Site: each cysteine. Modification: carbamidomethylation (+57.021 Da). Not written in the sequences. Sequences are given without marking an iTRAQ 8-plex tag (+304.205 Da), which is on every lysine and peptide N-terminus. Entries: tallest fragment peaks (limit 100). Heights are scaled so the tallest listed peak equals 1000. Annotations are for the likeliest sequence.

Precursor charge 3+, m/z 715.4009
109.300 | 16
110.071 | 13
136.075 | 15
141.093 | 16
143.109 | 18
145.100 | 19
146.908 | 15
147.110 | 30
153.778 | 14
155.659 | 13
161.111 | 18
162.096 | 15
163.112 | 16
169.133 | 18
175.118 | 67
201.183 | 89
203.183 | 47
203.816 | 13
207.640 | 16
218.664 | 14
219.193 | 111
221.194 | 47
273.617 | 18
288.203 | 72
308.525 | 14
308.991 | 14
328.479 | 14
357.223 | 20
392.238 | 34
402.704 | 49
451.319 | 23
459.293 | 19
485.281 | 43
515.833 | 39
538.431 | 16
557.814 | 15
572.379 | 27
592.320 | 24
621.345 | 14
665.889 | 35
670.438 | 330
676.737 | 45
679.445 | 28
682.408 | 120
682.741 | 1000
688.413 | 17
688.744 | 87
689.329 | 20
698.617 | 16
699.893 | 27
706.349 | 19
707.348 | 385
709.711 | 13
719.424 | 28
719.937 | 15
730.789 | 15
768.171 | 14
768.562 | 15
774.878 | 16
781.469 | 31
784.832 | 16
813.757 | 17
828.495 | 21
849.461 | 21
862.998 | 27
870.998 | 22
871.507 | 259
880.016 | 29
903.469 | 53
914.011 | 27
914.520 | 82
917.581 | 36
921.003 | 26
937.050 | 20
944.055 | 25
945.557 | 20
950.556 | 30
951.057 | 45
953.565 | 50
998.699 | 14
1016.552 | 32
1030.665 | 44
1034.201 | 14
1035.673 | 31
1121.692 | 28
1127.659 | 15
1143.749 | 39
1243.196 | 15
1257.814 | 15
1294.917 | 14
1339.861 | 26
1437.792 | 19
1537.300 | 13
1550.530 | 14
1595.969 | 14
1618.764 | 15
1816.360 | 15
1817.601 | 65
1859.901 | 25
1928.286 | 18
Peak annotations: 175.118 [y1 +R] | 288.203 [y2 +L] | 719.424 [y9(2+)] | 392.238 [b1 +S] | 592.320 [b3 +AE] | 707.348 [b4 +D] | 903.469 [b6 +PV] | 1016.552 [b7 +L] | 781.469 [b9(2+) +LK] | 357.223 [y3-98] | 485.281 [y4-98] | 917.581 [y5-98] | 459.293 [y5-98(2+)] | 1030.665 [y6-98] | 515.833 [y6-98(2+)] | 1143.749 [y7-98] | 572.379 [y7-98(2+)] | 1339.861 [y9-98] | 670.438 [y9-98(2+)] | 689.329 [b4-18] | 880.016 [b11-98(2+)] | 682.741 [precursor-98(3+)] | 719.937 [y9(2+) isotope]
Hits:
- SAEDPVLLKQS(+79.97)LR | secure, 99%
Modified residues: phosphorylation on S11; Molecular formula: C77[13C]14H159N24[15N]2O30P; Matched intensity: 52%

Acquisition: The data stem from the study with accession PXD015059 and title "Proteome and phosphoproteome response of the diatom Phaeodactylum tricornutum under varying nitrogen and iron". The sample originates from Phaeodactylum tricornutum. Recorded for this sample: material: cells; fraction: fraction 1. Which instrument? LTQ Orbitrap Velos.